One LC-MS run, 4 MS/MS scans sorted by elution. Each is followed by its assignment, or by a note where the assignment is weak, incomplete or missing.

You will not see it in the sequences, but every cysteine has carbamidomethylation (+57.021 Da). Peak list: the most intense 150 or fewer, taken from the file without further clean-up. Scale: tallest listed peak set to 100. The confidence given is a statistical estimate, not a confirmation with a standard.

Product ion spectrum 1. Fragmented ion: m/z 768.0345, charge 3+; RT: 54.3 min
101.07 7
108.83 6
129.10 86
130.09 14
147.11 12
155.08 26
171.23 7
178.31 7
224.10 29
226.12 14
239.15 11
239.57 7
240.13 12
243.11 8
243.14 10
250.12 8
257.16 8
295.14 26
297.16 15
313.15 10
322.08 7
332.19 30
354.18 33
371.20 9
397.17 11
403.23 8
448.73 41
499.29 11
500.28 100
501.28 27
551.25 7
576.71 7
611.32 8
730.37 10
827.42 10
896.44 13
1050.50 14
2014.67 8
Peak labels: y1 +K (147.11), y3 +GQ (332.19), y4 +A (403.23), y5 +P (500.28), y7 +TE (730.37), y8 +P (827.42), b2 +KN (243.14), b3 +Q (371.20), b4 +K (499.29), y1-H2O (129.10), y1-NH3 (130.09), y2-H2O (257.16), y6-H2O (611.32), y9-H2O (896.44), y9-H2O++ (448.73), b2-NH3 (226.12), b3-NH3 (354.18), PG internal (155.08), NQ internal (243.11), APGS internal (313.15), Imm-Q (101.07), y5 M+1 (501.28)
Putative IDs:
- KNQKPS(ph)QVN(deam)GAPGSPTEPAGQK as its M+1 isotope, leaning
- KNQKPSQVNGAPGS(ph)PTEPAGQK as its M+2 isotope, doubtful

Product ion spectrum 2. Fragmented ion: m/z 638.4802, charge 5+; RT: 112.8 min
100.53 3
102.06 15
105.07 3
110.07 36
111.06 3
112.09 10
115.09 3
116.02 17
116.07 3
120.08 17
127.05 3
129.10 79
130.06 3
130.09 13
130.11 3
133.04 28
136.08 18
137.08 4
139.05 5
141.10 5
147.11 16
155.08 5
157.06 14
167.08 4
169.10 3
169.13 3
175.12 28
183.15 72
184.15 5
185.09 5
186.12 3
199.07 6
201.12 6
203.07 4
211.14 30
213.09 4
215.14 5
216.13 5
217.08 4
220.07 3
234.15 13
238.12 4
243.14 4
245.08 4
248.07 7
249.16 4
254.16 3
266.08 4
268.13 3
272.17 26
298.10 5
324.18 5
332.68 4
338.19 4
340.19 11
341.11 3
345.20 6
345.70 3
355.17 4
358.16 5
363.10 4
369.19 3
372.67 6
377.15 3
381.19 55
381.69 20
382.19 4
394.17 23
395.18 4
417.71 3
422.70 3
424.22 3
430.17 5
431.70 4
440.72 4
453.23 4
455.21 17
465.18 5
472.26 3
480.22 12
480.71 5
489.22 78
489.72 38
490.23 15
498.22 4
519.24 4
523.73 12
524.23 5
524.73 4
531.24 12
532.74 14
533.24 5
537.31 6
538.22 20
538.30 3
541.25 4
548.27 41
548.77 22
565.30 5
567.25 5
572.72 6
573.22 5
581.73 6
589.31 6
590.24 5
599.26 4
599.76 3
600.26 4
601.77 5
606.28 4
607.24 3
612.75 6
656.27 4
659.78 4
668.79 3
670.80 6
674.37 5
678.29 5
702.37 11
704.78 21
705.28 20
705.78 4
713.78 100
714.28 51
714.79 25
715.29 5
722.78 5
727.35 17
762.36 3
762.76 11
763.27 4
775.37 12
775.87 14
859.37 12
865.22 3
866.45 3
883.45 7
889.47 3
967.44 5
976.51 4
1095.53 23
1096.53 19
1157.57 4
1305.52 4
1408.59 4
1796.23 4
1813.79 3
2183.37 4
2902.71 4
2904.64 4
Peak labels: y1 +K (147.11), y2 +S (234.15), y3 +C (394.17), y4 +H (531.24), y6 +PV (727.35), y7 +R (883.45), y9 +PD (1095.53), y9++ (548.27), y13++ (775.37), y22++ (1305.52), b6++ (430.17), b8++ +TD (538.22), b9++ +S (581.73), b12++ +CSD (762.76), y1-H2O (129.10), y1-NH3 (130.09), y2-H2O (216.13), y3-NH3 (377.15), b6-H3PO4++ (381.19), b7-H3PO4++ (431.70), b8-H3PO4++ (489.22), b9-H3PO4++ (532.74), b9-H2O++ (572.72), b10-H3PO4++ (612.75), b11-H3PO4++ (656.27), b12-H3PO4++ (713.78), IP-CO internal (183.15), DP-CO internal (185.09), DT-H2O internal (199.07), DS internal (203.07), IP internal (211.14), DP internal (213.09), LE-CO internal (215.14), DT internal (217.08), SC-CO internal (220.07), LE internal (243.14), ED internal (245.08), SC internal (248.07), RP internal (254.16), HC internal (298.10), PLE internal (340.19), DSC internal (363.10), PDR internal (369.19), PLED internal (455.21), PDRPVH internal (702.37), Imm-E (102.06), Imm-H (110.07), Imm-R-NH3 (112.09), Imm-C(cam) (133.04), Imm-Y (136.08), y1-H2O M+1 (130.11), Imm-Y M+1 (137.08), IP-CO internal M+1 (184.15), b6-H3PO4++ M+1 (381.69), b6-H3PO4++ M+2 (382.19), y3 M+1 (395.18), b8-H3PO4++ M+1 (489.72), b8-H3PO4++ M+2 (490.23), b9-H3PO4++ M+1 (533.24), y9++ M+1 (548.77), b9-H2O++ M+1 (573.22), b12-H3PO4++ M+1 (714.28), b12-H3PO4++ M+2 (714.79), b12-H3PO4++ M+3 (715.29), y13++ M+1 (775.87), y9 M+1 (1096.53)
Putative IDs:
- RRTYS(ph)DTDSCSDIPLEDPDRPVHCSK as its M+2 isotope, leaning
- RRT(ph)YSDTDSCSDIPLEDPDRPVHCSK as its M+2 isotope, doubtful
Localization is not certain.

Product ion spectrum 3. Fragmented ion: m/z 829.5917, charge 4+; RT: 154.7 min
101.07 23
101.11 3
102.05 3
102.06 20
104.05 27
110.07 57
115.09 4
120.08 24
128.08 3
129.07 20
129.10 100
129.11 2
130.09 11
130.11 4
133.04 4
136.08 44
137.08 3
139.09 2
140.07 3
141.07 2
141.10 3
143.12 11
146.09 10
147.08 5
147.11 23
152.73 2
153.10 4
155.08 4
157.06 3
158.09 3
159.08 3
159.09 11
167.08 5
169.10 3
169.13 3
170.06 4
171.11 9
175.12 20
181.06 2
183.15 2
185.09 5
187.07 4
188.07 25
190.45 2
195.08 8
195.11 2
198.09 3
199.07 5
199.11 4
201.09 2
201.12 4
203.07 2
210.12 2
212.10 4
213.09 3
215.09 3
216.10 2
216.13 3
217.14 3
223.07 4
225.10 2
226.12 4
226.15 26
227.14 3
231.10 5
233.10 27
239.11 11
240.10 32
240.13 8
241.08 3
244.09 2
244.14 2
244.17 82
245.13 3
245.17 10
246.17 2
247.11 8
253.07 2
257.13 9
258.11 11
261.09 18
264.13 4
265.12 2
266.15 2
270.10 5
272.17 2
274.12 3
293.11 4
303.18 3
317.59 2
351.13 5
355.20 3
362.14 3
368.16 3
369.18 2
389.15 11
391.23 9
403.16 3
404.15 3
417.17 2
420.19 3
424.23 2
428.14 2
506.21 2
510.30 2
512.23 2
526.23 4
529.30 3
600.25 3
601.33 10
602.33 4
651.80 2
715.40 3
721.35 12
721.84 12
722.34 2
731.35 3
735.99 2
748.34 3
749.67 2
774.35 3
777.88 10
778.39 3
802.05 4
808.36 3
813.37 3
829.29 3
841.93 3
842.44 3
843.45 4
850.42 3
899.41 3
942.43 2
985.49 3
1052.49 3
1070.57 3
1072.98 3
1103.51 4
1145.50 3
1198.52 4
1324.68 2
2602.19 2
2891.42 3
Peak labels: y1 +K (147.11), y2 +P (244.17), y3 +F (391.23), y11++ (721.35), y12++ +L (777.88), y13++ +K (841.93), y16++ +GTE (985.49), b2 +ME (261.09), b3 +Q (389.15), y1-H2O (129.10), y1-NH3 (130.09), y2-H2O (226.15), y2-NH3 (227.14), a2 (233.10), EIC internal (403.16), QQY internal (420.19), Imm-Q (101.07), Imm-K (101.11), Imm-E (102.06), Imm-M (104.05), Imm-H (110.07), Imm-F (120.08), Imm-R (129.11), Imm-C(cam) (133.04), Imm-Y (136.08), y1-H2O M+1 (130.11), Imm-Y M+1 (137.08), y2 M+1 (245.17), y2 M+2 (246.17), y11++ M+1 (721.84)
Putative IDs:
- MEQQYES(ph)S(ph)SDGTEKLPEREEICHFPK as its M+1 isotope, doubtful
- MEQQY(ph)ES(ph)SSDGTEKLPEREEICHFPK as its M+1 isotope, doubtful
- MEQQY(ph)ESS(ph)SDGTEKLPEREEICHFPK as its M+1 isotope, doubtful
- MEQQYES(ph)SS(ph)DGTEKLPEREEICHFPK as its M+1 isotope, doubtful
Localization is not certain.

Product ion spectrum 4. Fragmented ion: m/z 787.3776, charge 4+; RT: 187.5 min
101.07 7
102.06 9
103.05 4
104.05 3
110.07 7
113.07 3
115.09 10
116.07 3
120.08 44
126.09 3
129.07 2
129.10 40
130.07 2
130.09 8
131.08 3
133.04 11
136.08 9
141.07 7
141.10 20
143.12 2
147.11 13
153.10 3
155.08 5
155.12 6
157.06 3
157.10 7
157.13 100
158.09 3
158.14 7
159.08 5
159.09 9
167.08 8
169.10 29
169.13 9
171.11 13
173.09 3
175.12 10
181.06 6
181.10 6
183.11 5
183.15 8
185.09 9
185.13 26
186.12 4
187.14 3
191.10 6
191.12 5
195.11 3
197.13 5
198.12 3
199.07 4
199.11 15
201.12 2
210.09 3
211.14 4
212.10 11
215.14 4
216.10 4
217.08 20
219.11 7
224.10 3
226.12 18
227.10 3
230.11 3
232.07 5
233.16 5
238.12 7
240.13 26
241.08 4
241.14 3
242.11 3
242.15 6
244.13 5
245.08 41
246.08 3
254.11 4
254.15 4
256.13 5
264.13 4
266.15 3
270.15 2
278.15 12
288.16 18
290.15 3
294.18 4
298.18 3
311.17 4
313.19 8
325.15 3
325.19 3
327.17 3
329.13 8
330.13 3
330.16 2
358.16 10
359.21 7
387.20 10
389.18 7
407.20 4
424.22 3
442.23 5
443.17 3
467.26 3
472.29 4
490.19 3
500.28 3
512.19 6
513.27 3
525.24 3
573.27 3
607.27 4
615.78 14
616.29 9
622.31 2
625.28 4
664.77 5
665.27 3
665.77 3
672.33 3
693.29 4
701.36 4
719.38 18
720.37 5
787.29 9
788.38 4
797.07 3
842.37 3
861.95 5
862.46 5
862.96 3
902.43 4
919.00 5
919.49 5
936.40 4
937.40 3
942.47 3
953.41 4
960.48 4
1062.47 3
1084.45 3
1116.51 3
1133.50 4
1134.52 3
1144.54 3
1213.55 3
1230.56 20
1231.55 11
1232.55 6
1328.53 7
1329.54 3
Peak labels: y1 +K (147.11), y2 +M (278.15), y3 +E (407.20), y6 +PSK (719.38), y11 (1328.53), y11++ (664.77), b2 +AI (185.13), b3 +G (242.15), y1-H2O (129.10), y1-NH3 (130.09), y3-H2O (389.18), y6-H2O (701.36), y8-H3PO4 (902.43), y9-H3PO4 (1062.47), y10-H3PO4 (1133.50), y11-H3PO4 (1230.56), y11-H3PO4++ (615.78), y12-H3PO4++ (672.33), b4-H2O (325.19), a2 (157.13), GTA-H2O internal (212.10), GTA internal (230.11), SPA-H2O internal (238.12), PAA internal (240.13), SPA internal (256.13), LSS-H2O internal (270.15), LSS internal (288.16), AAF internal (290.15), PSK internal (313.19), SPAA internal (327.17), PAC internal (329.13), TLD internal (330.16), PAAF internal (387.20), PSKE internal (442.23), PACN internal (443.17), CTLD internal (490.19), PAAFL internal (500.28), PSKEM internal (573.27), Imm-E (102.06), Imm-M (104.05), Imm-F (120.08), Imm-C(cam) (133.04), a2 M+1 (158.14), PAA internal M+1 (241.14), PAC internal M+1 (330.13), y11++ M+1 (665.27), y6 M+1 (720.37), y11 M+1 (1329.54)
Putative IDs:
- AIGTACTLDKLSSPAAFLPACNS(ph)PSKEMK as its M+1 isotope, fairly confident

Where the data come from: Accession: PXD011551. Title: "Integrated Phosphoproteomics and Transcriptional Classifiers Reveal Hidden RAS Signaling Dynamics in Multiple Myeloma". Organism of origin: Homo sapiens. Sample details: health: multiple myeloma; strain: MM.1S; extract: phosphopeptide enrichment (Fe3+-IMAC). The proteins had been digested by trypsin. The instrument in this experiment was Q Exactive Plus; ions were fragmented by HCD.